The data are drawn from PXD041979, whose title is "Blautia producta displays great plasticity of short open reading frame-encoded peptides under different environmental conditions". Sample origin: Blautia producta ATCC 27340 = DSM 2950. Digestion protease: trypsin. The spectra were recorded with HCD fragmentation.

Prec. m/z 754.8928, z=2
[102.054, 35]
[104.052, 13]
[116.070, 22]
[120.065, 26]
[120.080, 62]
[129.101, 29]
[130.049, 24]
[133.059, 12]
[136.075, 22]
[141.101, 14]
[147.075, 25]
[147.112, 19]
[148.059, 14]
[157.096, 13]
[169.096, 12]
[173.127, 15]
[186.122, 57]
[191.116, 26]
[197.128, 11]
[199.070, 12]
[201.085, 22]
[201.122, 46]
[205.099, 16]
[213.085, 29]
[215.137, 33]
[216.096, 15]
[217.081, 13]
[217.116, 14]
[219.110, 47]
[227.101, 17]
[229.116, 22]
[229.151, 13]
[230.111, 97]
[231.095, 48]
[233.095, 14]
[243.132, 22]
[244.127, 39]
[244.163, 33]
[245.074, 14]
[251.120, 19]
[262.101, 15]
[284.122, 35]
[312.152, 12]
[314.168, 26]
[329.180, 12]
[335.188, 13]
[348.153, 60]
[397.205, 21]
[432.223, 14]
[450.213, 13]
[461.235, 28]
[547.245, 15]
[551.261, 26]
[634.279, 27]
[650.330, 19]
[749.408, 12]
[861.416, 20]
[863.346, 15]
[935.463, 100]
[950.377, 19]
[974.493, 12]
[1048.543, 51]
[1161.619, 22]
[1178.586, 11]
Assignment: FAELLGEVVTDSTK, probability 0.99
Mass error: -3.9 ppm; Share of listed intensity explained: 37%; Bonds covered: 10 of 13; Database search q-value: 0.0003; Measured neutral mass: 1507.771 Da; Order taken from the database: F1-A2, G6-E7, S12-T13
Peaks accounted for:
[102.054, 35] immonium E
[104.052, 13] unknown
[116.070, 22] unknown
[120.065, 26] unknown
[120.080, 62] immonium F
[129.101, 29] y1-H2O
[130.049, 24] unknown
[133.059, 12] unknown
[136.075, 22] unknown
[141.101, 14] unknown
[147.075, 25] unknown
[147.112, 19] y1
[148.059, 14] unknown
[157.096, 13] unknown
[169.096, 12] unknown
[173.127, 15] unknown
[186.122, 57] unknown
[191.116, 26] a2
[197.128, 11] unknown
[199.070, 12] unknown
[201.085, 22] unknown
[201.122, 46] unknown
[205.099, 16] unknown
[213.085, 29] unknown
[215.137, 33] unknown
[216.096, 15] unknown
[217.081, 13] unknown
[217.116, 14] unknown
[219.110, 47] b2
[227.101, 17] unknown
[229.116, 22] unknown
[229.151, 13] unknown
[230.111, 97] unknown
[231.095, 48] unknown
[233.095, 14] unknown
[243.132, 22] unknown
[244.127, 39] unknown
[244.163, 33] unknown
[245.074, 14] unknown
[251.120, 19] unknown
[262.101, 15] unknown
[284.122, 35] unknown
[312.152, 12] unknown
[314.168, 26] int AEL
[329.180, 12] unknown
[335.188, 13] y3
[348.153, 60] b3
[397.205, 21] unknown
[432.223, 14] unknown
[450.213, 13] y4
[461.235, 28] b4
[547.245, 15] unknown
[551.261, 26] y5
[634.279, 27] unknown
[650.330, 19] y6
[749.408, 12] y7
[861.416, 20] y8-NH3
[863.346, 15] unknown
[935.463, 100] y9
[950.377, 19] unknown
[974.493, 12] unknown
[1048.543, 51] y10
[1161.619, 22] y11
[1178.586, 11] unknown